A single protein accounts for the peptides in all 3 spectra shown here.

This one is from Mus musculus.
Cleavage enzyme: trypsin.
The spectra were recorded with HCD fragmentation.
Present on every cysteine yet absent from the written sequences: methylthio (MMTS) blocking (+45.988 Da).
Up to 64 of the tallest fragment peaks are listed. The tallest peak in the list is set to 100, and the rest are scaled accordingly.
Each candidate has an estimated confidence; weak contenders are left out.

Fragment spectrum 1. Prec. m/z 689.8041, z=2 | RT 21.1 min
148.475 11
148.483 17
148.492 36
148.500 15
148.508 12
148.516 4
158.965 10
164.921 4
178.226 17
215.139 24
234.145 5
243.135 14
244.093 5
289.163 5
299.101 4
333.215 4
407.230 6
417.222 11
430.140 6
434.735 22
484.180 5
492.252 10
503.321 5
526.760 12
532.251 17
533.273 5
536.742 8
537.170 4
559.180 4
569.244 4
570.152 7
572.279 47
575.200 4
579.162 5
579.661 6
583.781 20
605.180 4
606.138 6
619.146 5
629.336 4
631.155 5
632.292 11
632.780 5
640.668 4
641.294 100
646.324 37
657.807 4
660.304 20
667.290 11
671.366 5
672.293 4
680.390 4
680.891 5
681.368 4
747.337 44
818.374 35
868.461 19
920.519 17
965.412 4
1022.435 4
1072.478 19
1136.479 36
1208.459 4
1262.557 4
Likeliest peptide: LEGGGM[Oxidation]ASQDQGGR, probability 0.99
Peak identities: {"215.139": "a(2)+", "243.135": "b(2)+", "244.093": "EGG internal", "289.163": "y(3)+", "417.222": "y(4)+", "532.251": "y(5)+", "657.807": "prec-CH4SO++", "660.304": "y(6)+", "747.337": "y(7)+", "818.374": "y(8)+", "965.412": "y(9)+", "1022.435": "y(10)+", "1072.478": "y(12)-CH4SO+", "1136.479": "y(12)+"}

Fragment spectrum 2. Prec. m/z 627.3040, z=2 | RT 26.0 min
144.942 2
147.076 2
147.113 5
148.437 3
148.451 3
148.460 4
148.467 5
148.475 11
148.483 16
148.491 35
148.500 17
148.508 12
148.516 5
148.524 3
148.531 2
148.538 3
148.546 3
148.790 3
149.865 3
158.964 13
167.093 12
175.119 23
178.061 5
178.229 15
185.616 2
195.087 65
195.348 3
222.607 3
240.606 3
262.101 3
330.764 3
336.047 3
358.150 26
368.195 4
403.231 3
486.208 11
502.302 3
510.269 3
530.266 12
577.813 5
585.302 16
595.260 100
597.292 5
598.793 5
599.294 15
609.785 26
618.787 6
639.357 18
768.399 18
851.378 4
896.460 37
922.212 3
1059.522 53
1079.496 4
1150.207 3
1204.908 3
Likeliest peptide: GHYQEHVIDR, probability 0.99
Peak identities: {"167.093": "a(2)+", "175.119": "y(1)+", "195.087": "b(2)+", "358.150": "b(3)+", "403.231": "y(3)+", "486.208": "b(4)+", "502.302": "y(4)+", "530.266": "y(8)++", "598.793": "y(9)++", "618.787": "prec-NH3++", "639.357": "y(5)+", "768.399": "y(6)+", "851.378": "b(7)+", "896.460": "y(7)+", "1059.522": "y(8)+", "1079.496": "b(9)+"}

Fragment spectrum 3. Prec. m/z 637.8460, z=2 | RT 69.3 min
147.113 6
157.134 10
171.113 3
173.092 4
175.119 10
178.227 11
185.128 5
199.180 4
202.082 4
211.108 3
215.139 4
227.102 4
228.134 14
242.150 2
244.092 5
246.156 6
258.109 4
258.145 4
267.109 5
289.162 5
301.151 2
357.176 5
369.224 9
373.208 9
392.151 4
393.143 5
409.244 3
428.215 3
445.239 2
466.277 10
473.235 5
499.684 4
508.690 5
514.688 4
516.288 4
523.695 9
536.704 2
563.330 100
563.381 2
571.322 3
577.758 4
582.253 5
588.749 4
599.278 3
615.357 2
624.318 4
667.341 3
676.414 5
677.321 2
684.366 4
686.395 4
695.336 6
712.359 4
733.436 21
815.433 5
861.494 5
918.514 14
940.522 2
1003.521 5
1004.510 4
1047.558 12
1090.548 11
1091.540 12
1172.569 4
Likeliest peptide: LNEGQGLPPPPR, probability 0.99
Peak identities: {"171.113": "GL internal", "175.119": "y(1)+", "211.108": "b(2)-NH3+", "228.134": "b(2)+", "244.092": "NE internal", "357.176": "b(3)+", "369.224": "y(3)+", "466.277": "y(4)+", "563.330": "y(5)+", "582.253": "b(6)-NH3+", "599.278": "b(6)+", "676.414": "y(6)+", "684.366": "a(7)+", "695.336": "b(7)-NH3+", "712.359": "b(7)+", "733.436": "y(7)+", "861.494": "y(8)+", "918.514": "y(9)+", "1003.521": "b(10)+", "1047.558": "y(10)+"}

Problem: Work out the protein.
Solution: Scaffold attachment factor B2 (Safb2, Q80YR5).

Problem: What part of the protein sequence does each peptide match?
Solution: GHYQEHVIDR (816-825), LNEGQGLPPPPR (872-883), LEGGGMASQDQGGR (964-977).

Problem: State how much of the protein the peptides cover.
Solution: Covered: 36 of 991 residues = 4%.